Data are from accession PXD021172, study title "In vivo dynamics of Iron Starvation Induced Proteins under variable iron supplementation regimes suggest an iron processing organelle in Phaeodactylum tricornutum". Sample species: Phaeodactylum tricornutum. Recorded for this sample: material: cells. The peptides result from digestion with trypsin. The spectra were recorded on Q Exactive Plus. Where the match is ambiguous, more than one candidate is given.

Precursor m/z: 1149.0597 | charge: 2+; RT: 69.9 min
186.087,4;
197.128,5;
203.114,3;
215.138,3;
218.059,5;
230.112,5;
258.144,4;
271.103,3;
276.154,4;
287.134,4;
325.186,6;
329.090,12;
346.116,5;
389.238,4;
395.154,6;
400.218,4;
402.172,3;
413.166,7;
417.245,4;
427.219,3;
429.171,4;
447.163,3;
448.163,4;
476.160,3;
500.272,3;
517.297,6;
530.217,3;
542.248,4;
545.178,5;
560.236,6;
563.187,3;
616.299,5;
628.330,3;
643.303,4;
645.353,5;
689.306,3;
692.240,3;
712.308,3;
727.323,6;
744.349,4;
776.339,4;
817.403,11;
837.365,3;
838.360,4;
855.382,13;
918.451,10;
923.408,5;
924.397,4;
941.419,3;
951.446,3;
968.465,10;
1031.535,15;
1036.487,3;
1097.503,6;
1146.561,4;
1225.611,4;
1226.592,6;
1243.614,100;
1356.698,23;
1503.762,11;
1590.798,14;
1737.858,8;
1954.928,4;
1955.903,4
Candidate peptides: {"LTQGC[Carbamidomethyl]FSFLPDLTD[Carbamidomethyl]QQIEK": "probable"}
PTMs: carbamidomethylation on C5 and carbamidomethylation on D14; Molecular formula: C101H157N25O34S; Calculated monoisotopic mass: 2296.1045 Da; Bond coverage: 16 of 18; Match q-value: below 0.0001; Protein's organism: Phaeodactylum tricornutum; Residues whose order the peaks leave open: L1-T2, E18-K19
Peak labels:
y2	276.154
y3	389.238
y4	517.297
y5	645.353
y6	817.403
y7	918.451
y8	1031.535
y9	1146.561
y10	1243.614
y11	1356.698
y12	1503.762
y13	1590.798
y14	1737.858
y16	1954.928
b2	215.138
b4	400.218
b8	941.419
y2-H2O	258.144
y4-NH3	500.272
y5-NH3	628.330
y10-H2O	1225.611
y10-NH3	1226.592
b2-H2O	197.128
b3-H2O	325.186
b6-H2O	689.306
b7-H2O	776.339
b8-H2O	923.408
b8-NH3	924.397
b9-H2O	1036.487
internal-QG	186.087
internal-GC[Carbamidomethyl]	218.059
internal-TQ	230.112
internal-TQG	287.134
internal-QGC[Carbamidomethyl]	346.116
internal-PDLT	427.219
internal-D[Carbamidomethyl]QQ	429.171
internal-TQGC[Carbamidomethyl]	447.163
internal-TD[Carbamidomethyl]QQ	530.217
internal-PDLTD[Carbamidomethyl]Q	727.323